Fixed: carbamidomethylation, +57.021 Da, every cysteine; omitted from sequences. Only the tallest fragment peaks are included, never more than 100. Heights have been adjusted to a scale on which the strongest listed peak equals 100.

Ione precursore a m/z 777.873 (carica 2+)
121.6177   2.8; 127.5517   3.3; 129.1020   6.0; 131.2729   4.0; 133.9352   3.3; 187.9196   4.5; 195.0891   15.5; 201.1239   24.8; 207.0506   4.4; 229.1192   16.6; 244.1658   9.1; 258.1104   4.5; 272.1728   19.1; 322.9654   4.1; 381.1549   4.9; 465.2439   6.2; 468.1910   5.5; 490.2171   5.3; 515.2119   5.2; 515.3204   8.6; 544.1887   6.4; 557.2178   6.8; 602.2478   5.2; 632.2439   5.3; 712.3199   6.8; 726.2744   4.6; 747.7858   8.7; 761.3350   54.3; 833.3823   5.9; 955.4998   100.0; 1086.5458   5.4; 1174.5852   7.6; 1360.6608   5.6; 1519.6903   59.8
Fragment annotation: 515.3204 -> y5; 1174.5852 -> y11; 1360.6608 -> y13; 195.0891 -> b2; 381.1549 -> b4; 129.1020 -> y1-18
Top candidate: GHGEWAEAMAPTLGK (prob. 0.60) / something unlisted (prob. 0.40)
Precursor neutral mass: 1553.731 Da

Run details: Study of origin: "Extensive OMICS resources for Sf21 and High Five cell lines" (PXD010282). The study covers Spodoptera frugiperda and Trichoplusia ni. Conditions of this sample: strain: High Five; material: cells; extract: tryptic peptides, high pH reversed-phase prefractionated; method: MaxQuant Andromeda peak list, HCD FTMS. Proteins were proteolysed with trypsin. Peaks come from MaxQuant's processed lists, in which most multiply charged fragments are given as 1+.